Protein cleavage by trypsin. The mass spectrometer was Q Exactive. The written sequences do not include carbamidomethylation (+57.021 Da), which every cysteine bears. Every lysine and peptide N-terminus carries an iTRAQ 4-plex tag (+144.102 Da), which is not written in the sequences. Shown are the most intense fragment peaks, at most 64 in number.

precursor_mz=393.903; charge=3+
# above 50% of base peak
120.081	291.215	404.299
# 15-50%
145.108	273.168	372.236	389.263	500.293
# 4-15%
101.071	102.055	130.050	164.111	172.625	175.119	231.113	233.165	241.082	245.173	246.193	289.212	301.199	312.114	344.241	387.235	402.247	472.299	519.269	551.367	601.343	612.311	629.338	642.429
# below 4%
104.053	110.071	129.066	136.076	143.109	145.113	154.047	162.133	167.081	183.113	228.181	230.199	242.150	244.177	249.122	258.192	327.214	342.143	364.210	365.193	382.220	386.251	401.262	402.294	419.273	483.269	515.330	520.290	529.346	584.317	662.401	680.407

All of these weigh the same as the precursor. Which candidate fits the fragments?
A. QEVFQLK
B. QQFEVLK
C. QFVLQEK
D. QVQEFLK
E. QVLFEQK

Option D. Matches (b and y ions) = 3 for A, 3 for B, 2 for C, 8 for D and 4 for E.

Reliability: 99%
Fragment assignments:
101.071 immonium Q
102.055 immonium E
120.081 immonium F
145.108 intact tag
245.173 a1
273.168 b1
291.215 y1
344.241 a2
372.236 b2
404.299 y2
472.299 a3
483.269 b3-NH3
500.293 b3
551.367 y3
601.343 a4
612.311 b4-NH3
629.338 b4
662.401 y4-H2O
680.407 y4